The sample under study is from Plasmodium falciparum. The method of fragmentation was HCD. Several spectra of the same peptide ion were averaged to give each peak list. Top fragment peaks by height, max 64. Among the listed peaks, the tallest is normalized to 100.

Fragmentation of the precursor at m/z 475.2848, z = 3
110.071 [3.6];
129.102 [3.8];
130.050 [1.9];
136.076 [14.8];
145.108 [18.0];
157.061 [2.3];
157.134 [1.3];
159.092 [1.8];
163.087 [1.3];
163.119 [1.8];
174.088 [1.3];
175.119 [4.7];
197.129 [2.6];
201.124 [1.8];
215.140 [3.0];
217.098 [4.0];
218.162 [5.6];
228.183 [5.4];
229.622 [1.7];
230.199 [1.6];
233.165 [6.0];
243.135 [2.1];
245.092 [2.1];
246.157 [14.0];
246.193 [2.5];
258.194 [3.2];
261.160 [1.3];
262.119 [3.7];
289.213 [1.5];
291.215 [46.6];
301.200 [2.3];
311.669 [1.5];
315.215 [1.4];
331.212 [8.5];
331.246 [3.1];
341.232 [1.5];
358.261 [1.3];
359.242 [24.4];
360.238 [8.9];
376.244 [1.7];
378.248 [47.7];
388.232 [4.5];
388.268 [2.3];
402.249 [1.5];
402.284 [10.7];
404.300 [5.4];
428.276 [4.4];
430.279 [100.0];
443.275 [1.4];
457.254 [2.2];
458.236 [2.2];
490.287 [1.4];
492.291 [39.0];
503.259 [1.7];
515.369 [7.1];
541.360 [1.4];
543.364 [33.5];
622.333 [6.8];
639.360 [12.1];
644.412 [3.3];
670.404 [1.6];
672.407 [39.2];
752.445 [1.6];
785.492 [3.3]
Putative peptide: [iTRAQ4plex]-TLAIELFNSK[iTRAQ4plex] [99%]
Mods: an iTRAQ 4-plex tag on the N-terminus and an iTRAQ 4-plex tag on K10; Monoisotopic mass: 1422.8326 Da; Share of listed intensity explained: 80%; Backbone bonds with an ion: 9 of 9; Stretches of unproven order: none
Ion assignments: 291.215 [y1 +K[iTRAQ4plex]], 378.248 [y2 +S], 492.291 [y3 +N], 639.360 [y4 +F], 752.445 [y5 +L], 246.157 [b1 +[iTRAQ4plex]-T], 359.242 [b2 +L], 430.279 [b3 +A], 543.364 [b4 +I], 672.407 [b5 +E], 785.492 [b6 +L], 360.238 [y2-18], 622.333 [y4-17], 311.669 [y4-17(2+)], 341.232 [b2-18], 218.162 [a1], 331.246 [a2], 402.284 [a3], 515.369 [a4], 644.412 [a5], 215.140 [int IE-28], 233.165 [int LF-28], 243.135 [int IE], 261.160 [int LF], 262.119 [int FN], 145.108 [tag ion]